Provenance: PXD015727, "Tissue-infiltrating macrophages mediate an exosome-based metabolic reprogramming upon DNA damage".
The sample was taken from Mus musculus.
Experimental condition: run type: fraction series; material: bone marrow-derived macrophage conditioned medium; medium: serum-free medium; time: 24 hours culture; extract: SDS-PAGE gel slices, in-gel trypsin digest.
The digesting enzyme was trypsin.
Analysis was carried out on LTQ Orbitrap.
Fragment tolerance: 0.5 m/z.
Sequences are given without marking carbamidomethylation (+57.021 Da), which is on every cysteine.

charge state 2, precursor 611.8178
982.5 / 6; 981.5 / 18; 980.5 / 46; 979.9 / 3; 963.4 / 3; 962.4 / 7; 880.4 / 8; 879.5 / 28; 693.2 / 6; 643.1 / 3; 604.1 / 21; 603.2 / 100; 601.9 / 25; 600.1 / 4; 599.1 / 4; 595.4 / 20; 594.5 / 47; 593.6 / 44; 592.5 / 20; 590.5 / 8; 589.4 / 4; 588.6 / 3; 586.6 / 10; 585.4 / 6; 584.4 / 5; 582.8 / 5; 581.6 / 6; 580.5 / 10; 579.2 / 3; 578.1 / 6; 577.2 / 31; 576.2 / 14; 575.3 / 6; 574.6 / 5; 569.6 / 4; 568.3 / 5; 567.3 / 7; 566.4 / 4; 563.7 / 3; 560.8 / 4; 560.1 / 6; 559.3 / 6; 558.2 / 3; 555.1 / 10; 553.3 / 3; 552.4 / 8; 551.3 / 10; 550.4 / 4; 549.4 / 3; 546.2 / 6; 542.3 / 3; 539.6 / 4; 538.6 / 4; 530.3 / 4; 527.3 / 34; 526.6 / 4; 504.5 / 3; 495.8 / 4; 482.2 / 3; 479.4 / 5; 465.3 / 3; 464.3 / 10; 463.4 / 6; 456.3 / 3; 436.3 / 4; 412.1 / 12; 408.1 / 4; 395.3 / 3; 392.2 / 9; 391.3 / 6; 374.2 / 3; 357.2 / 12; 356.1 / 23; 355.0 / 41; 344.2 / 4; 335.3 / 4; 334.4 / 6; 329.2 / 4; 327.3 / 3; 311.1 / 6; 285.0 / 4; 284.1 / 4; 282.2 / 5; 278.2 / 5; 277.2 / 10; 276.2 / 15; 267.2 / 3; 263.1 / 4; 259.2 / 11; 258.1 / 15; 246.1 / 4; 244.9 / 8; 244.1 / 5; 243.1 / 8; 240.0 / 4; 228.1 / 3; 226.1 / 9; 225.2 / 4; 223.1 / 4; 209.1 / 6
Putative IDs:
  NKTGEITASSSK (prob. 99%)
Monoisotopic mass: 1221.6201 Da
Share of listed intensity explained: 26%
Backbone bonds with an ion: 6 of 11
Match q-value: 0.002
From protein: Nuclear protein localization protein 4 homolog (Nploc4, P60670)
Location: 51-62
Stretches of unproven order: G4-E5, T7-A8, S9-K12
What each peak is: 408.1 -> y4, 580.5 -> y6, 879.5 -> y9, 980.5 -> y10, 555.1 -> y11^2+, 243.1 -> b2, 344.2 -> b3, 530.3 -> b5, 225.2 -> b2-H2O, 226.1 -> b2-NH3, 603.2 -> precursor-H2O^2+, 880.4 -> y9 isotope, 981.5 -> y10 isotope